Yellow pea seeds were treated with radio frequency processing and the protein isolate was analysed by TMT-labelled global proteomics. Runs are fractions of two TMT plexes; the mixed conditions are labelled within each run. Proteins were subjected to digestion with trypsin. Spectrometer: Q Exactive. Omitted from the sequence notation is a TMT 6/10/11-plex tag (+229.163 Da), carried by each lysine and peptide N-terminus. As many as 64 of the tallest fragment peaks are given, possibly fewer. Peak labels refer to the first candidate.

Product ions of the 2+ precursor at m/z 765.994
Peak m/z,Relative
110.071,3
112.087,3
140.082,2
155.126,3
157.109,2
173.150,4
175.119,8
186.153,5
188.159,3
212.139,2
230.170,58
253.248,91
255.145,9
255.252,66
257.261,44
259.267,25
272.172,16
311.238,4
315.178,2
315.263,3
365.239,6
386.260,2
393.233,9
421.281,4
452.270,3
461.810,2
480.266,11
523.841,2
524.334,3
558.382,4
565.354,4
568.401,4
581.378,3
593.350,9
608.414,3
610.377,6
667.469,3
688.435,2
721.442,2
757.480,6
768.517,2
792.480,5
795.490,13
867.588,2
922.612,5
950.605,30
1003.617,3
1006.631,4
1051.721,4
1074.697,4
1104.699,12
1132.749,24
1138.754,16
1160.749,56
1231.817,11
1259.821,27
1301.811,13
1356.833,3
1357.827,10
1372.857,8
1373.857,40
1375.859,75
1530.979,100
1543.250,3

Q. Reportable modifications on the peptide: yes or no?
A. No, none to report.

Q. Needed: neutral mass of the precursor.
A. 1529.973 Da; that is (m/z − 1.00728) times 2.

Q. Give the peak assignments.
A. 175.119: y(1)+ | 272.172: y(2)+ | 581.378: y(5)+ | 1051.721: y(7)+ | 1138.754: y(8)+ | 393.233: b(1)+ | 480.266: b(2)+ | 593.350: b(3)+ | 950.605: b(4)+ | 524.334: b(5)++ | 1160.749: b(6)+ | 1259.821: b(7)+ | 157.109: y(1)-H2O+ | 255.145: y(2)-NH3+ | 365.239: a(1)+ | 452.270: a(2)+ | 565.354: a(3)+ | 922.612: a(4)+ | 1132.749: a(6)+ | 1231.817: a(7)+ | 757.480: prec-NH3++ | 1530.979: prec+ | 558.382: int. SLK | 568.401: int. LKP | 667.469: int. KPLV | 112.087: Imm-R-NH3 | 230.170: tag ion

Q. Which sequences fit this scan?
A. YSLKPLVPR (confident, 99%)

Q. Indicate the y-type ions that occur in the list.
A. y1, y2, y5, y7 and y8.